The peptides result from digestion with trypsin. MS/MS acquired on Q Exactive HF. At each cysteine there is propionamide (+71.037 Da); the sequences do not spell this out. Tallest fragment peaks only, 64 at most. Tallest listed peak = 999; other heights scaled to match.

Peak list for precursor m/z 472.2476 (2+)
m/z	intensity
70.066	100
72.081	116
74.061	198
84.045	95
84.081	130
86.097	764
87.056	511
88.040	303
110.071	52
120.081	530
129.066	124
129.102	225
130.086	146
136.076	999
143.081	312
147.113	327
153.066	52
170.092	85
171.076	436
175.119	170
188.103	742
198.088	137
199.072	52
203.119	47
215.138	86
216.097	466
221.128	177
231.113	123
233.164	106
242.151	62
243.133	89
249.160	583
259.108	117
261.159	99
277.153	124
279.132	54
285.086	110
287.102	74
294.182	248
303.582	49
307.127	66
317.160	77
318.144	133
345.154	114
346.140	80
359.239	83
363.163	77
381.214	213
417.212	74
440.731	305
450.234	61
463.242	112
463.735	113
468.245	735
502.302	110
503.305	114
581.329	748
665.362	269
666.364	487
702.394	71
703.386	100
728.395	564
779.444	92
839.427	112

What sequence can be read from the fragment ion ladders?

Charge 2+ and m/z 472.2476 put the neutral mass of the precursor at 942.481 Da.

y series, C-terminal end first, starting from the mass of water plus a proton (19.018):
y1 147.113: +128.095 = K
y2 294.182: +147.069 = F
y3 381.214: +87.032 = S
y4 468.245: +87.031 = S
y5 581.329: +113.084 = L/I
y6 728.395: +147.066 = F
From: last y ion; to: whole peptide (MH+); difference: 215.09 = a mass that would fit N + T, or Q + S

We read the b series from the N-terminus, starting from a proton (1.007):
b2 216.097: +215.090 = a mass that would fit N + T, or Q + S
b3 363.163: +147.066 = F

Partial sequence: {215.090}FLSSFK. Any L could be I.

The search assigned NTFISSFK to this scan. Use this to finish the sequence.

NT accounts for the 215.090 gap (calc. 215.091).
Peptide mass: 942.481 Da (calculated).

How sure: 0.99
Fragment assignments: 74.061 (immonium T), 84.081 (immonium K-17), 86.097 (immonium L/I), 87.056 (a1), 120.081 (immonium F), 129.102 (y1-18), 130.086 (y1-17), 147.113 (y1), 188.103 (a2), 198.088 (b2-18), 199.072 (b2-17), 216.097 (b2), 233.164 (FI-28 internal), 261.159 (FI internal), 277.153 (y2-17), 294.182 (y2), 345.154 (b3-18), 346.140 (b3-17), 363.163 (b3), 381.214 (y3), 450.234 (y4-18), 463.242 (parent-18(2+)), 463.735 (parent-17(2+)), 468.245 (y4), 581.329 (y5), 728.395 (y6)